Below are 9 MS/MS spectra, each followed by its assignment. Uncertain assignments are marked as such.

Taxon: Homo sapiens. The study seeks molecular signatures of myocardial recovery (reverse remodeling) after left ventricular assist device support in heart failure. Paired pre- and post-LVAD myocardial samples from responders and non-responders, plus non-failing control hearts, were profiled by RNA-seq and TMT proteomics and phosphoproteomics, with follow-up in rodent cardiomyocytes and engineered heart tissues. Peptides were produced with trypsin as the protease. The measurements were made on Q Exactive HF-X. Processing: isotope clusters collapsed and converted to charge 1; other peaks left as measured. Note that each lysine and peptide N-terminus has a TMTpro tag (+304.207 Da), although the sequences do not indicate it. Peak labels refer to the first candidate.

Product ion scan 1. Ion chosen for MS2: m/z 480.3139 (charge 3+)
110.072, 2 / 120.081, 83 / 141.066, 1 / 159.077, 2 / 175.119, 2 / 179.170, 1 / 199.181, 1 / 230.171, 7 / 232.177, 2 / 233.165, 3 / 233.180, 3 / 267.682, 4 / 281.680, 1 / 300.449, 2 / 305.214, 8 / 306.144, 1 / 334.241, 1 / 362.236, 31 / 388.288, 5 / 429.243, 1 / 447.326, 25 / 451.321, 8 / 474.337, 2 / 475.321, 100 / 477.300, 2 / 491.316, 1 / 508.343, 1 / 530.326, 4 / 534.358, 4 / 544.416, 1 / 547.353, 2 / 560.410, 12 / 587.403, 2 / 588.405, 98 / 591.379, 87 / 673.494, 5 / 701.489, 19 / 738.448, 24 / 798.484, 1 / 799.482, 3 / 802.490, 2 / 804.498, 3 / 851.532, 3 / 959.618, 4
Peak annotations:
- y1, 451.32
- y2, 534.36
- y2^2, 267.68
- y3, 591.38
- y4, 738.45
- y5, 851.53
- b1, 362.24
- b2, 475.32
- b3, 588.41
- b4, 701.49
- a1, 334.24
- a2, 447.33
- a3, 560.41
- a4, 673.49
- internal GT[Dehydrated], 141.07
- imm F, 120.08
- cleaved tag, 305.21
Sequence: GILLFGT[Dehydrated]K - 0.90
PTMs: dehydration on T7
Intensity explained: 89%
Source protein: Very long-chain specific acyl-CoA dehydrogenase, mitochondrial (ACADVL, P49748)

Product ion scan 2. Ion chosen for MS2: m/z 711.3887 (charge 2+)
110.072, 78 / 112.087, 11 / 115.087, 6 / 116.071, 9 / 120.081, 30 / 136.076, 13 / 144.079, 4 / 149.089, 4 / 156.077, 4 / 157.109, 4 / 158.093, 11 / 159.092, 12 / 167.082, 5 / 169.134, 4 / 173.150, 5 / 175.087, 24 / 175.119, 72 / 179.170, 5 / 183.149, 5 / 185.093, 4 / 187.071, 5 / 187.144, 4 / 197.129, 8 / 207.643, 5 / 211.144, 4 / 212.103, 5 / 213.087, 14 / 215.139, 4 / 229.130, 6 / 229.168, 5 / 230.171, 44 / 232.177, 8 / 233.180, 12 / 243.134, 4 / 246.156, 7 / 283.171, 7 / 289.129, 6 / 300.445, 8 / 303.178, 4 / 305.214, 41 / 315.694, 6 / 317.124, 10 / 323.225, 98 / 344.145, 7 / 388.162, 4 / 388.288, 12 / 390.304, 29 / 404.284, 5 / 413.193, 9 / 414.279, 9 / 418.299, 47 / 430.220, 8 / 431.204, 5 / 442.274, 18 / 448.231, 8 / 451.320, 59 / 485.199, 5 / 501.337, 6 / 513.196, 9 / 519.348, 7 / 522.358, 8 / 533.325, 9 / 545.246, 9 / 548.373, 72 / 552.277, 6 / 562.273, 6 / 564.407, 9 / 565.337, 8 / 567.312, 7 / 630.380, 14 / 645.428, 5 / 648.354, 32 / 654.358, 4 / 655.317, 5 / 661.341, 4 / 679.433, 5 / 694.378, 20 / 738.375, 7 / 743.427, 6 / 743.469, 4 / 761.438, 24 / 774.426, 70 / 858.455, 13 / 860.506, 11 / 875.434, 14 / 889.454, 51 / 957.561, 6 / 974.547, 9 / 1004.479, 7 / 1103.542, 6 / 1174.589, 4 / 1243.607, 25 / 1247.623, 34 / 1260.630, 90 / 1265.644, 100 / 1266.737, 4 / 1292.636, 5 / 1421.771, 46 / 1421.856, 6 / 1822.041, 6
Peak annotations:
- y1, 175.12
- y2, 246.16
- y3, 448.23
- y4, 562.27
- y5, 661.34
- y6, 774.43
- y7, 889.45
- y8, 1004.48
- b1, 418.30
- b2, 533.33
- b3, 648.35
- b4, 761.44
- b5, 860.51
- b6, 974.55
- y1-H2O, 157.11
- y1-NH3, 158.09
- y2-NH3, 229.13
- y3-H2O, 430.22
- y3-NH3, 431.20
- y4-NH3, 545.25
- b4-H2O, 743.43
- a1, 390.30
- precursor, 1421.77
- internal DDL, 344.15
- internal NW[Oxidation]A, 388.16
- imm R-NH3, 112.09
- imm W, 159.09
- cleaved tag, 305.21
Sequence: LDDLVNW[Oxidation]AR - 0.90
PTMs: oxidation on W7
Intensity explained: 34%
Source protein: NADH dehydrogenase [ubiquinone] iron-sulfur protein 7, mitochondrial (NDUFS7, O75251)

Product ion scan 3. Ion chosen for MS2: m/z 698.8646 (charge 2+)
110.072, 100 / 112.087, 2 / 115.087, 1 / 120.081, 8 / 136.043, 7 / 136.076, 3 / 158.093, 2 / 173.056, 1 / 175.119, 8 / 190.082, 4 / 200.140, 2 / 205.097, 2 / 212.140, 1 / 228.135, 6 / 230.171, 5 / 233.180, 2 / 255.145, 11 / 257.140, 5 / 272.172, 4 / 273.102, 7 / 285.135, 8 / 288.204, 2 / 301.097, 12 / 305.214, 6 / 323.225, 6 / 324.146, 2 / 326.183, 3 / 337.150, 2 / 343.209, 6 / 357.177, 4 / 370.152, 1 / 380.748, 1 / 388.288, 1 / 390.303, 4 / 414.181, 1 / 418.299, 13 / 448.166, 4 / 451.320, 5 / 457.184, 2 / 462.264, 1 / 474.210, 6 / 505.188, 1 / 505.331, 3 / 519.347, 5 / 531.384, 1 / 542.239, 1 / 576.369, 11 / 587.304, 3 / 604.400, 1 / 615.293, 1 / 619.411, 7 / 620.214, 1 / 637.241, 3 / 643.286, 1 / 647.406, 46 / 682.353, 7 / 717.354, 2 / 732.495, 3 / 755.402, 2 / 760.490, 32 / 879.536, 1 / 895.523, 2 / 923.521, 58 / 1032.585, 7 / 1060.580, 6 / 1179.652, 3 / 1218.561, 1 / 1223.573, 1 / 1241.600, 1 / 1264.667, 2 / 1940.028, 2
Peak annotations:
- y2, 190.08
- y5, 637.24
- b1, 418.30
- b2, 519.35
- b3, 576.37
- b4, 647.41
- b5, 760.49
- b9, 1264.67
- y2-NH3, 173.06
- y5-NH3, 620.21
- a1, 390.30
- a4, 619.41
- a5, 732.50
- internal M[Oxidation]HY, 448.17
- internal M[Oxidation]HYG, 505.19
- imm H, 110.07
- imm Y, 136.08
- cleaved tag, 305.21
Sequence: LTGAIM[Oxidation]HYGN - 0.90; else LTGAIMH[Oxidation]YGN - 0.05
The site of the modification is ambiguous.
PTMs: oxidation on M6
Intensity explained: 50%
Source protein: Myosin-6 (MYH6, P13533)

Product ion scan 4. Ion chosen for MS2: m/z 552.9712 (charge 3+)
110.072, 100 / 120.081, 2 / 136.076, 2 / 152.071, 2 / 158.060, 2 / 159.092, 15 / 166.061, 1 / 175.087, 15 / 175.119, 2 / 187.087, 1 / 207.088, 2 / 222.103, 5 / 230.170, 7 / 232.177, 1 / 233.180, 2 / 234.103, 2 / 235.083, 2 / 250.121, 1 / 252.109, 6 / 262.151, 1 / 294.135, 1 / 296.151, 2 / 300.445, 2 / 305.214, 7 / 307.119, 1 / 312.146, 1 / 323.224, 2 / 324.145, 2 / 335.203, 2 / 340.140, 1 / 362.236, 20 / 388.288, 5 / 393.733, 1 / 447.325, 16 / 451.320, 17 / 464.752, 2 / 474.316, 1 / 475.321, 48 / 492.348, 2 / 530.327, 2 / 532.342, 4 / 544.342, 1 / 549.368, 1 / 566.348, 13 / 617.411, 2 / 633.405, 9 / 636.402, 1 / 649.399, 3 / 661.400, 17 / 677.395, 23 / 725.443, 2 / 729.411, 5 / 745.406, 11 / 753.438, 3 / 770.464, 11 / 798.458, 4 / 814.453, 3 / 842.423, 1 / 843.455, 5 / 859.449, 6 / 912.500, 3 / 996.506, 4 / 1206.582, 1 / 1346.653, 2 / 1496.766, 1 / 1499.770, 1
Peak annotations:
- y1, 451.32
- y2, 566.35
- y3, 729.41
- y4, 843.46
- y5, 996.51
- b1, 362.24
- b2, 475.32
- b3, 661.40
- b4, 814.45
- b5^2, 464.75
- b7, 1206.58
- a2, 447.33
- a3, 633.41
- internal WH[Oxidation]-CO, 312.15
- internal WH[Oxidation], 340.14
- imm H, 110.07
- imm Y, 136.08
- imm W, 159.09
- cleaved tag, 305.21
Sequence: GIWH[Oxidation]NYDK - 0.40; else GIW[Oxidation]HNYDK - 0.15
The site of the modification is ambiguous.

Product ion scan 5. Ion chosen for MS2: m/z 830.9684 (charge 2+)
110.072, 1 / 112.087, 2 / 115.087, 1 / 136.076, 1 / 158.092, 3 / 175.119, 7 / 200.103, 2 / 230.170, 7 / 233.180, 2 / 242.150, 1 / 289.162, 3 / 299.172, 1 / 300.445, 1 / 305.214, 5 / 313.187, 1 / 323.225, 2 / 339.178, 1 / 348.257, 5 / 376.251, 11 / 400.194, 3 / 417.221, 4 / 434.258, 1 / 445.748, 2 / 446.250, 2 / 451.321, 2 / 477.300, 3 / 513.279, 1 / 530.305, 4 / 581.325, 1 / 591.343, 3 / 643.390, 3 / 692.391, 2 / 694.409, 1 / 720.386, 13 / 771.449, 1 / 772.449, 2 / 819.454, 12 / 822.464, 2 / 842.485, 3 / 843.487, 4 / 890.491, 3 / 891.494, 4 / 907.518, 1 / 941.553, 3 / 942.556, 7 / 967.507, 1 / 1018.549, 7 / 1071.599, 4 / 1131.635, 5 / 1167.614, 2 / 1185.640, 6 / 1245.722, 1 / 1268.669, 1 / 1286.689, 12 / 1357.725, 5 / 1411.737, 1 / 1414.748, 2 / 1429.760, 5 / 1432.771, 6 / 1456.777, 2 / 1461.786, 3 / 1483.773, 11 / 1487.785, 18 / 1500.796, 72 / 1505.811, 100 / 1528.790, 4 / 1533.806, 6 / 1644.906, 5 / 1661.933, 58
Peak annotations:
- y1, 175.12
- y3, 289.16
- y4, 417.22
- y5, 530.31
- y6, 643.39
- y7, 771.45
- y8, 842.49
- y9, 941.55
- b1, 376.25
- b2, 477.30
- b3, 591.34
- b4, 720.39
- b5, 819.45
- b6, 890.49
- b7, 1018.55
- b8, 1131.64
- y1-NH3, 158.09
- y4-NH3, 400.19
- y5-NH3, 513.28
- y11-NH3, 1167.61
- y12-NH3, 1268.67
- a1, 348.26
- a4, 692.39
- precursor-NH3^2, 822.46
- internal VAQ, 299.17
- internal AQL, 313.19
- imm R-NH3, 112.09
- cleaved tag, 305.21
- b6 iso1, 891.49
Sequence: ATNEVAQLIQGGR - 0.99
PTMs: only the fixed ones
Intensity explained: 24%
Source protein: Mitochondrial pyruvate carrier 1 (MPC1, Q9Y5U8)

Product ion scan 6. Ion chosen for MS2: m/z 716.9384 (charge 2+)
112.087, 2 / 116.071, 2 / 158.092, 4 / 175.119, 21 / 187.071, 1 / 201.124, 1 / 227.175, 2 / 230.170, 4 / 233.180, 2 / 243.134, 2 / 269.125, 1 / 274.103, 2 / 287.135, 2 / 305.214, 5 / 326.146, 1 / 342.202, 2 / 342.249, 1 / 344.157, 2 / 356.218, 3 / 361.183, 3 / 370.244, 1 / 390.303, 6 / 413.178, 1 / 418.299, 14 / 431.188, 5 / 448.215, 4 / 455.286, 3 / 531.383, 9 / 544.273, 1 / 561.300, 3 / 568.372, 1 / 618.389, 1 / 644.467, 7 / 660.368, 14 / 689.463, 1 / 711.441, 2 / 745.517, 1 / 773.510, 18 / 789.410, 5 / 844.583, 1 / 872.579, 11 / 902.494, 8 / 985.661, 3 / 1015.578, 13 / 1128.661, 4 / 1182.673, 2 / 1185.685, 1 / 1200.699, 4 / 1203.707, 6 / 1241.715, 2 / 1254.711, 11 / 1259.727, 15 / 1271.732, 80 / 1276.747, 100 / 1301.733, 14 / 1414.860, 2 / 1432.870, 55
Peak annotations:
- y1, 175.12
- y3, 361.18
- y4, 448.22
- y5, 561.30
- y6, 660.37
- y7, 789.41
- y8, 902.49
- y9, 1015.58
- b1, 418.30
- b2, 531.38
- b3, 644.47
- b4, 773.51
- b5, 872.58
- b6, 985.66
- y1-NH3, 158.09
- y2-NH3, 287.14
- y3-NH3, 344.16
- y4-NH3, 431.19
- y5-NH3, 544.27
- a1, 390.30
- a4, 745.52
- a5, 844.58
- precursor, 1432.87
- internal SGE, 274.10
- internal LEV, 342.20
- internal LLE, 356.22
- internal LLEV, 455.29
- imm R-NH3, 112.09
- cleaved tag, 305.21
Sequence: LLLEVISGER - 0.99
PTMs: only the fixed ones
Intensity explained: 46%

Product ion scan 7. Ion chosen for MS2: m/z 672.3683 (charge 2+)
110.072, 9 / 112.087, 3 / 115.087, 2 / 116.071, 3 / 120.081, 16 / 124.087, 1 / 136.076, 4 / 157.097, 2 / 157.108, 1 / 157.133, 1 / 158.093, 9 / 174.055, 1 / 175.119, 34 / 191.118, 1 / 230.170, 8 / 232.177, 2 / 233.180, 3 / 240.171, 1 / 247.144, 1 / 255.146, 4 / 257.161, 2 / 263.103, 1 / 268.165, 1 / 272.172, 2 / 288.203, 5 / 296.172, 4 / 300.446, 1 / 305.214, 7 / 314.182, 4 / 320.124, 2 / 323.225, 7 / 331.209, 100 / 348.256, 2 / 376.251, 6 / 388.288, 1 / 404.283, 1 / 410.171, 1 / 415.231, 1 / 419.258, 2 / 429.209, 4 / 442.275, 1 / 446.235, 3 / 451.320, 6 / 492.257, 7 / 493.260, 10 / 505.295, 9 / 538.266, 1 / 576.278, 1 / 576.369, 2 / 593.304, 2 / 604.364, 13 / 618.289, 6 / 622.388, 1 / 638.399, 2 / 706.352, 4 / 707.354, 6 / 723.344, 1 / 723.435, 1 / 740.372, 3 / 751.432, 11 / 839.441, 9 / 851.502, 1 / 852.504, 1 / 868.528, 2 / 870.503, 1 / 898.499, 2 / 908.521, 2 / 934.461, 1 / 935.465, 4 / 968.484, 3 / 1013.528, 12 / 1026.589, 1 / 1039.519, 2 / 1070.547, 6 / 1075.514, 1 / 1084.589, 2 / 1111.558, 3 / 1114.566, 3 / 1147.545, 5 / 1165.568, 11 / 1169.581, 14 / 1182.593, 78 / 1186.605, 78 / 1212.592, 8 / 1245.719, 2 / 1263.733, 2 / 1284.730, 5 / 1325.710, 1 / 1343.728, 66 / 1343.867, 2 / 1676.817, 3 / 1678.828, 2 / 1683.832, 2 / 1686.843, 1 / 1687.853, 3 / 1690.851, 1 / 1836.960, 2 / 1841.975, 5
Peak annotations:
- y1, 175.12
- y3, 331.21
- y4, 446.24
- y5, 593.30
- y6, 740.37
- y7, 839.44
- y8, 968.48
- b1, 376.25
- b2, 505.30
- b3, 604.36
- b4, 751.43
- b5, 898.50
- b6, 1013.53
- b7, 1070.55
- y1-H2O, 157.11
- y1-NH3, 158.09
- y2-NH3, 257.16
- y3-NH3, 314.18
- y4-NH3, 429.21
- y5-NH3, 576.28
- y6-NH3, 723.34
- a1, 348.26
- a3, 576.37
- a4, 723.44
- a5, 870.50
- precursor, 1343.73
- internal FDG, 320.12
- internal FFD, 410.17
- imm R-NH3, 112.09
- imm F, 120.08
- cleaved tag, 305.21
Sequence: AEVFFDGVR - 0.99
PTMs: only the fixed ones
Intensity explained: 48%
Source protein: Very long-chain specific acyl-CoA dehydrogenase, mitochondrial (ACADVL, P49748)

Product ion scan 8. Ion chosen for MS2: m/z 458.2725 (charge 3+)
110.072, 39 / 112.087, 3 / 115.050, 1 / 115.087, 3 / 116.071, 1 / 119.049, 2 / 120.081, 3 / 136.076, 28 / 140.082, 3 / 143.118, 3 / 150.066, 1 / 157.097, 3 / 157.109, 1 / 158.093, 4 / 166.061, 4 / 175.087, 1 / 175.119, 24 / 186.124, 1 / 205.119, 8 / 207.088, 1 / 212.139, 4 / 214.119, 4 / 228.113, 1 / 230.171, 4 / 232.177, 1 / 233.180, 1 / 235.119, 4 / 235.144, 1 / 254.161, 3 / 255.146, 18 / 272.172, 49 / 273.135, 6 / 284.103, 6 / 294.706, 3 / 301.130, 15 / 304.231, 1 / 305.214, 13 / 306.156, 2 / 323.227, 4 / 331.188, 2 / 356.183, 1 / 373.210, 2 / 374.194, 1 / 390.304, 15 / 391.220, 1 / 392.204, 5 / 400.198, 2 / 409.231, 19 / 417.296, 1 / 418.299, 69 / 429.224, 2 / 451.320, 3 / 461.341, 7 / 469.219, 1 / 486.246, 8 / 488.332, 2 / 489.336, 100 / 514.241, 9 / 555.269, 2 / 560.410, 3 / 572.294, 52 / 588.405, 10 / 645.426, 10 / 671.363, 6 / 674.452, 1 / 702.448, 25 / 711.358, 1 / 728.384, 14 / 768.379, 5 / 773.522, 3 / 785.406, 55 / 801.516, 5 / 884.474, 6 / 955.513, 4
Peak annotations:
- y1, 175.12
- y2, 272.17
- y3, 409.23
- y3^2, 205.12
- y4, 572.29
- y5, 671.36
- y6, 728.38
- y7, 785.41
- y8, 884.47
- y9, 955.51
- b1, 418.30
- b2, 489.34
- b3, 588.41
- b4, 645.43
- b5, 702.45
- b6, 801.52
- y1-H2O, 157.11
- y1-NH3, 158.09
- y2-H2O, 254.16
- y2-NH3, 255.15
- y3-H2O, 391.22
- y3-NH3, 392.20
- y4-NH3, 555.27
- y6-NH3, 711.36
- y6-NH3^2, 356.18
- y7-NH3, 768.38
- a1, 390.30
- a2, 461.34
- a3, 560.41
- a5, 674.45
- a6, 773.52
- internal GG, 115.05
- internal VG, 157.10
- internal VGG, 214.12
- internal HP, 235.12
- internal YH-CO, 273.14
- internal YH, 301.13
- internal VYH, 400.20
- imm H, 110.07
- imm R-NH3, 112.09
- imm Y, 136.08
- cleaved tag, 305.21
Sequence: LAVGGVYHPR - 0.99
PTMs: only the fixed ones
Intensity explained: 88%
Source protein: Glutathione S-transferase 3, mitochondrial (MGST3, O14880)

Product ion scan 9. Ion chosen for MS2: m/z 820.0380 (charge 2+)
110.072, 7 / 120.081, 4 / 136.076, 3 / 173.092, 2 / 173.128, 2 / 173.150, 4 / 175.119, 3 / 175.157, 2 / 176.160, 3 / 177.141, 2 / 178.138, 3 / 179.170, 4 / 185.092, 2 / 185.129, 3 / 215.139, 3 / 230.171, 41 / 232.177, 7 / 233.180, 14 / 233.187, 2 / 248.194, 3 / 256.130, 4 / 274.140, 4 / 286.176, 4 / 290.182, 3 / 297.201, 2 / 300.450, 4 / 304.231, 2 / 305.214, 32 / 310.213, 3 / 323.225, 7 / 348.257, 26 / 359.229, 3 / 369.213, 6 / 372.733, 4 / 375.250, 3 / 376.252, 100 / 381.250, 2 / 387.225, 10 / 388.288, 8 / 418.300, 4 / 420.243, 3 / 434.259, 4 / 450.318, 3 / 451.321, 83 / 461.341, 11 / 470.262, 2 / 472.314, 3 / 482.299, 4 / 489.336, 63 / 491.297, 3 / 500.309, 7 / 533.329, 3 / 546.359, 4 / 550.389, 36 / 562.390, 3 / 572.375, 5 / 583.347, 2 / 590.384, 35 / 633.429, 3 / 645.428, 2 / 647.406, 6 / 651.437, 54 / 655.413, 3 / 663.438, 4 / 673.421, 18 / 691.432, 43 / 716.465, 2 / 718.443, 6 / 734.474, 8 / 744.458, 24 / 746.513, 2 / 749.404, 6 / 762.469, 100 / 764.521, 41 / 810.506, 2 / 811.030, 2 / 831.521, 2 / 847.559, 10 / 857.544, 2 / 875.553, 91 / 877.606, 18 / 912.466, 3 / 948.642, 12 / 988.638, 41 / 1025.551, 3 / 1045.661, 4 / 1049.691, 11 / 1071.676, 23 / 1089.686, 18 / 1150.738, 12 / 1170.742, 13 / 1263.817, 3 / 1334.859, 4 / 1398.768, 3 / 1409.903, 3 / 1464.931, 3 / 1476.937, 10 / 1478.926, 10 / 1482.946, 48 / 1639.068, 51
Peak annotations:
- y1, 451.32
- y2, 550.39
- y3, 651.44
- y4, 764.52
- y5, 877.61
- y6, 948.64
- y7, 1049.69
- y8, 1150.74
- y9, 1263.82
- b1, 376.25
- b2, 489.34
- b3, 590.38
- b4, 691.43
- b5, 762.47
- b6, 875.55
- b7, 988.64
- b8, 1089.69
- y3-H2O, 633.43
- y4-H2O, 746.51
- b3-H2O, 572.38
- b4-H2O, 673.42
- b5-H2O, 744.46
- b6-H2O, 857.54
- b8-H2O, 1071.68
- b9-H2O, 1170.74
- a1, 348.26
- a2, 461.34
- a3, 562.39
- a4, 663.44
- a5, 734.47
- a6, 847.56
- precursor-H2O^2, 811.03
- precursor, 1639.07
- internal TA, 173.09
- internal AI, 185.13
- internal IT, 215.14
- internal TTA-H2O, 256.13
- internal TTA, 274.14
- internal TAI, 286.18
- internal ITTA, 387.23
- cleaved tag, 305.21
Sequence: AITTAILTVK - 0.99
PTMs: only the fixed ones
Intensity explained: 77%
Source protein: Titin (TTN, Q8WZ42)